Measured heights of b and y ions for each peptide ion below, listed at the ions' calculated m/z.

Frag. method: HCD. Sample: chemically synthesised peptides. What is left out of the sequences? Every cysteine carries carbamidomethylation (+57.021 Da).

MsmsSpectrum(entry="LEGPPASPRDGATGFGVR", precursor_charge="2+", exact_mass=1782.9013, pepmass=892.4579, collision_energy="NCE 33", peakList={
    175.119: (33, "y1"),
    243.134: (5, "b2"),
    274.187: (2, "y2"),
    300.155: (6, "b3"),
    331.209: (3, "y3"),
    397.208: (2, "b4"),
    478.277: (2, "y4"),
    494.261: (2, "b5"),
    518.270: (2, "y10++"),
    535.299: (5, "y5"),
    565.298: (2, "b6"),
    566.797: (7, "y11++"),
    610.313: (5, "y12++"),
    636.346: (2, "y6"),
    652.330: (4, "b7"),
    694.357: (1, "y14++"),
    707.383: (1, "y7"),
    742.884: (10, "y15++"),
    749.383: (3, "b8"),
    755.868: (2, "b16++"),
    764.405: (84, "y8"),
    771.395: (100, "y16++"),
    835.916: (3, "y17++"),
    879.432: (18, "y9"),
    905.484: (5, "b9"),
    1020.511: (51, "b10"),
    1148.569: (1, "b12"),
    1249.617: (1, "b13"),
    1306.639: (3, "b14"),
    1453.707: (3, "b15"),
    1510.729: (4, "b16"),
    1609.797: (6, "b17")
})

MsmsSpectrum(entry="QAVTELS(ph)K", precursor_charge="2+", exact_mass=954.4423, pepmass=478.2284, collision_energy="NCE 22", peakList={
    147.113: (39, "y1"),
    200.103: (29, "b2"),
    299.171: (14, "b3"),
    314.111: (15, "y2"),
    329.146: (6, "y5++"),
    378.681: (13, "y6++"),
    400.219: (4, "b4"),
    427.195: (18, "y3"),
    556.238: (24, "y4"),
    657.286: (100, "y5"),
    756.354: (39, "y6"),
    827.391: (9, "y7")
})

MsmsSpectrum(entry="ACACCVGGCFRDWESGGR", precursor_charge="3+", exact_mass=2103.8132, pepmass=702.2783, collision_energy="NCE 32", peakList={
    175.119: (11, "y1"),
    232.075: (40, "b2"),
    232.140: (2, "y2"),
    303.112: (10, "b3"),
    376.194: (12, "y4"),
    463.143: (2, "b4"),
    481.726: (2, "y8++"),
    505.237: (2, "y5"),
    555.260: (3, "y9++"),
    663.786: (9, "y11++"),
    691.316: (20, "y6"),
    692.297: (69, "y12++"),
    741.831: (36, "y13++"),
    806.343: (5, "y7"),
    821.846: (49, "y14++"),
    901.861: (66, "y15++"),
    937.380: (100, "y16++"),
    1017.395: (2, "y17++")
})

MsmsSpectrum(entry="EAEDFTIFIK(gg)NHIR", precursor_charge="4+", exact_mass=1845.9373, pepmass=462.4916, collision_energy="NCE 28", peakList={
    175.119: (6, "y1"),
    201.087: (2, "b2"),
    288.203: (5, "y2"),
    347.870: (6, "y7+++"),
    385.565: (2, "y8+++"),
    391.225: (16, "y5++"),
    425.262: (4, "y3"),
    445.157: (4, "b4"),
    447.767: (30, "y6++"),
    521.301: (100, "y7++"),
    539.305: (11, "y4"),
    577.843: (27, "y8++"),
    592.225: (4, "b5"),
    628.367: (9, "y9++"),
    693.273: (5, "b6"),
    701.901: (1, "y10++"),
    759.415: (2, "y11++"),
    781.443: (18, "y5"),
    894.527: (5, "y6"),
    1041.595: (2, "y7")
})

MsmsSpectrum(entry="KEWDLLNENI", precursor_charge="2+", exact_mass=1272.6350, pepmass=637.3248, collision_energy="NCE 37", peakList={
    132.102: (32, "y1"),
    246.145: (32, "y2"),
    258.145: (23, "b2"),
    444.224: (35, "b3"),
    514.756: (6, "b8++"),
    559.251: (60, "b4"),
    672.335: (100, "b5"),
    785.419: (68, "b6"),
    899.462: (25, "b7"),
    1028.505: (16, "b8")
})

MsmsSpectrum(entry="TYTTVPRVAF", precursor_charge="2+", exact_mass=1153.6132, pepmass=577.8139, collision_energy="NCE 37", peakList={
    166.086: (4, "y1"),
    237.123: (100, "y2"),
    265.118: (18, "b2"),
    366.166: (2, "b3"),
    492.293: (2, "y4"),
    589.346: (54, "y5"),
    688.414: (14, "y6"),
    789.462: (25, "y7"),
    890.509: (50, "y8")
})

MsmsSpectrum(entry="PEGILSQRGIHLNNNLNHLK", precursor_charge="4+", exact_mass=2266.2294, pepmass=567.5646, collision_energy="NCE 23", peakList={
    147.113: (8, "y1"),
    227.103: (21, "b2"),
    260.197: (8, "y2"),
    472.597: (17, "b13+++"),
    483.759: (8, "y8++"),
    510.611: (8, "b14+++"),
    540.301: (12, "y9++"),
    548.625: (8, "b15+++"),
    586.320: (8, "b16+++"),
    594.828: (25, "b11++"),
    624.350: (12, "y16+++"),
    670.021: (17, "b18+++"),
    681.052: (100, "y18+++"),
    707.715: (8, "b19+++"),
    724.066: (50, "y19+++"),
    852.469: (8, "y7"),
    966.512: (8, "y8")
})

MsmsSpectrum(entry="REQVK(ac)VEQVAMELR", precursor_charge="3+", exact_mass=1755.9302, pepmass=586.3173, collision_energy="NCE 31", peakList={
    175.119: (12, "y1"),
    288.203: (22, "y2"),
    342.195: (38, "b5++"),
    391.730: (12, "b6++"),
    414.210: (3, "b3"),
    417.246: (6, "y3"),
    456.251: (11, "b7++"),
    513.278: (19, "b4"),
    548.286: (30, "y4"),
    569.814: (9, "b9++"),
    619.323: (100, "y5"),
    683.383: (63, "b5"),
    718.392: (44, "y6"),
    782.452: (39, "b6"),
    846.450: (39, "y7"),
    911.495: (26, "b7"),
    975.493: (27, "y8"),
    1039.553: (28, "b8"),
    1074.561: (15, "y9")
})